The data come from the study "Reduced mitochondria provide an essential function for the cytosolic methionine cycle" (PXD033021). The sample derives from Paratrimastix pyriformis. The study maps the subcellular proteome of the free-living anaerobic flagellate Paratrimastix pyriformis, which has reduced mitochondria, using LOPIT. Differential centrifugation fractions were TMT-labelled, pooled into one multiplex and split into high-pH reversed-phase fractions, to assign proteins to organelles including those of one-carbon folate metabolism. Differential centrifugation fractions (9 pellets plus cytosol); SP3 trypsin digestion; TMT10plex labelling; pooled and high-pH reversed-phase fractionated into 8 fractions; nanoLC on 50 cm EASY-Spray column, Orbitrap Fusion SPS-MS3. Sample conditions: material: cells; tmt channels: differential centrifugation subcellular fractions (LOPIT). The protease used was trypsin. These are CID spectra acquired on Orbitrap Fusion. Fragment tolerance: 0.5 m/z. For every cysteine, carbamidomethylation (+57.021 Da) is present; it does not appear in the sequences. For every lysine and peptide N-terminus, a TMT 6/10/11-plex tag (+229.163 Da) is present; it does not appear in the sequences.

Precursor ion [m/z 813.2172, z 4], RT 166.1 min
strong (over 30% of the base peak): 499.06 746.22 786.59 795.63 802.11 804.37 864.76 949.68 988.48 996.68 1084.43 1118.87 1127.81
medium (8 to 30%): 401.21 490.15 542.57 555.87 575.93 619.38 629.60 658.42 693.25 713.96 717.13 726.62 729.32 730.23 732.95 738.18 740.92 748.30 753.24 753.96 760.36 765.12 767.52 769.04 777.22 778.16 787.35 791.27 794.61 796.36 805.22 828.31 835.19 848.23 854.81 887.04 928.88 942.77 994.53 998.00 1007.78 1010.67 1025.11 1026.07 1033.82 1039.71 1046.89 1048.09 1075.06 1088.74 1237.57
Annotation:
y3: 401.21
y5: 658.42
y6: 729.32
y9: 996.68
y9^2: 499.06
y15^2: 791.27
y18^3: 629.60
y19^2: 994.53
b17^2: 949.68
b18^2: 998.00
b19^2: 1033.82
b20^2: 1084.43
b21^2: 1127.81
b21-H2O^2: 1118.87
y7 or y24^3: 828.31
Top hit: AGVVDPLVGLLTAHPDLPATSPAVAEQLLR (prob. 0.99)
Chemical formula: C144[13C]4H246N37[15N]O43
Share of listed intensity explained: 31%
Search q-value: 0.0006
Protein match: Beta-glucan synthesis-associated (PAPYR_12038, A0ABQ8U817)
Organism: Paratrimastix pyriformis
Precursor neutral mass: 3248.840 Da